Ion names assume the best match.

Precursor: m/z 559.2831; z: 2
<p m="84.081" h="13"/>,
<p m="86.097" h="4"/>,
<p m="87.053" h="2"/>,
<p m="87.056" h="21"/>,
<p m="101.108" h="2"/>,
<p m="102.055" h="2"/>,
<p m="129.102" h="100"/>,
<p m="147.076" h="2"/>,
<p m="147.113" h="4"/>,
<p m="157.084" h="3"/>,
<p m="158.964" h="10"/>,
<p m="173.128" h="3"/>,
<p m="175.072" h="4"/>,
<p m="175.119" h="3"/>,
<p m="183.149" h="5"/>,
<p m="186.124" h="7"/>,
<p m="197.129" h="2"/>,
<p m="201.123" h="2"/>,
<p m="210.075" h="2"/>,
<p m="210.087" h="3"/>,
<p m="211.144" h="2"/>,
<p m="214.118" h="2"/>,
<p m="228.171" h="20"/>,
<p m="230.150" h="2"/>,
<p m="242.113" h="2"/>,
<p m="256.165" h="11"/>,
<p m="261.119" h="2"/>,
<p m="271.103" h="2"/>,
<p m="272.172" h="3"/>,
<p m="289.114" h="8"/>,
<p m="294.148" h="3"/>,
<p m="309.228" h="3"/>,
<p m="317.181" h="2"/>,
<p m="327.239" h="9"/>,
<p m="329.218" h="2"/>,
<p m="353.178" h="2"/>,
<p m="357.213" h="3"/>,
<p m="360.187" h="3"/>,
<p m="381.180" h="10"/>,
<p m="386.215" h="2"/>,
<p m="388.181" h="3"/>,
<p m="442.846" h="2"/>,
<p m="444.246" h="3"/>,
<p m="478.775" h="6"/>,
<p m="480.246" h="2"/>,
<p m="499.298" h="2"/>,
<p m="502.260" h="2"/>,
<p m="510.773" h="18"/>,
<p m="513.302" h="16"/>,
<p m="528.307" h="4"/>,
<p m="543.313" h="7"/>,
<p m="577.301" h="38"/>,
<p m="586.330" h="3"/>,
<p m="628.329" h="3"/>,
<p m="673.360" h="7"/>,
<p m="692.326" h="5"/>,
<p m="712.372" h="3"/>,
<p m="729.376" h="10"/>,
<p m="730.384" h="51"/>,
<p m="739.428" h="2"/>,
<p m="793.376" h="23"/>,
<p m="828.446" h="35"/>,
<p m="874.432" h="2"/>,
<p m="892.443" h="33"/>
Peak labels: y1 175.119 | y2 272.172 | y3 386.215 | y4 499.298 | y5 586.330 | y6 673.360 | y7 730.384 | b2 175.072 | b3 289.114 | b4 388.181 | y7-H2O 712.372 | b3-H2O 271.103 | a2 147.076 | a3 261.119 | a4 360.187 | imm(L/I) 86.097 | imm(N) 87.056
Peptide: SSNVGSSINPR
Match confidence: high
Mods: none
Elemental formula: C44H76N16O18
Calculated monoisotopic mass: 1116.5523 Da
Share of listed intensity explained: 22%
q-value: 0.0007
From protein: Putative adhesin (NCAV_1344, A0A2K5AS86)
Taxon: Candidatus Nitrosocaldus
Precursor neutral mass: 1116.552 Da
Cleavage: one end was not made by the enzyme

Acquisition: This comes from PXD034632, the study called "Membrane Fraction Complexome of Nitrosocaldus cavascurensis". Organism: Candidatus Nitrosocaldus cavascurensis. Conditions of this sample: material: cell membrane fraction; medium: freshwater medium with 1 mM ammonium chloride and 1 mM pyruvate; setting: bioreactor batch culture at 68 °C, pH 7.0; extract: n-dodecyl-beta-D-maltoside solubilized membrane proteins, blue-native PAGE gel bands. The proteins underwent trypsin digestion. Measured on Q Exactive HF. Where isotope peaks gave a fragment's charge, it was converted to its singly charged m/z.